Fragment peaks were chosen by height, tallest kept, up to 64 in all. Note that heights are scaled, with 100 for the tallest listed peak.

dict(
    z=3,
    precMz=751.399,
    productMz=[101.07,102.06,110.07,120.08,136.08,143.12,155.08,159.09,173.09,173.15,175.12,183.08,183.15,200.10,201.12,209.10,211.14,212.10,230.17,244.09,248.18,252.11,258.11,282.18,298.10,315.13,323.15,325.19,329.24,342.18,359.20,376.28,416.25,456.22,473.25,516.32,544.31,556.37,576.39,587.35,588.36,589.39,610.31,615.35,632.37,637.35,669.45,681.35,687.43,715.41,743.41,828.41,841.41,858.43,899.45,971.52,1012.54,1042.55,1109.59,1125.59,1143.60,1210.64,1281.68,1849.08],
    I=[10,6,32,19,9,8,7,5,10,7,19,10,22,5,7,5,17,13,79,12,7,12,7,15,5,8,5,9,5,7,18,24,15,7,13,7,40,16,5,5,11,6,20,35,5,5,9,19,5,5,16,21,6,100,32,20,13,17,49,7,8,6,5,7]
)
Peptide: (tmt)-WQAQDLATPLAFAHNPSR
Certainty: near certain, 99%
Modified residues: a TMT 6/10/11-plex tag on the N-terminus; Molecular formula: C99[13C]4H155N28[15N]O28; Monoisotopic mass: 2251.1701 Da; Explained intensity: 83%; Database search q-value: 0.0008; Source protein: NAD-dependent protein deacylase sirtuin-5, mitochondrial (SIRT5, Q9NXA8); Residues: 80-97; Taxon: Homo sapiens; Order not shown by the fragments: P16-S17
What each peak is:
175.12	y1
359.20	y3
473.25	y4
610.31	y5
681.35	y6
828.41	y7
899.45	y8
1012.54	y9
1109.59	y10
1210.64	y11
1281.68	y12
416.25	b1
544.31	b2
615.35	b3
743.41	b4
858.43	b5
971.52	b6
1042.55	b7
1143.60	b8
342.18	y3-17
456.22	y4-17
841.41	b5-17
1125.59	b8-18
516.32	a2
587.35	a3
715.41	a4
155.08	internal AT-18
173.09	internal AT
183.15	internal PL-28
200.10	internal QA
209.10	internal AH
211.14	internal PL
212.10	internal NP
244.09	internal QD
252.11	internal HN
282.18	internal PLA
315.13	internal AQD
323.15	internal AHN
637.35	internal PLAFAH
101.07	Q immonium
110.07	H immonium
120.08	F immonium
159.09	W immonium
230.17	whole tag

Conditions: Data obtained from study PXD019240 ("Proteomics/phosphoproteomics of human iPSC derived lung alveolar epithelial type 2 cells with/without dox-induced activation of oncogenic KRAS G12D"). The analysed material came from Homo sapiens. Sample details: strain: iPSC line with NKX2-1 GFP and SFTPC tdTomato reporters; material: iPSC-derived alveolar epithelial type 2 cells; genotype: doxycycline-inducible KRAS G12D in AAVS1; extract: whole proteome; tmt mix: doxycycline vs vehicle. Digest: trypsin. MS/MS acquired on Q Exactive HF-X. Fragment peaks have been charge-reduced to 1+ wherever their charge could be determined.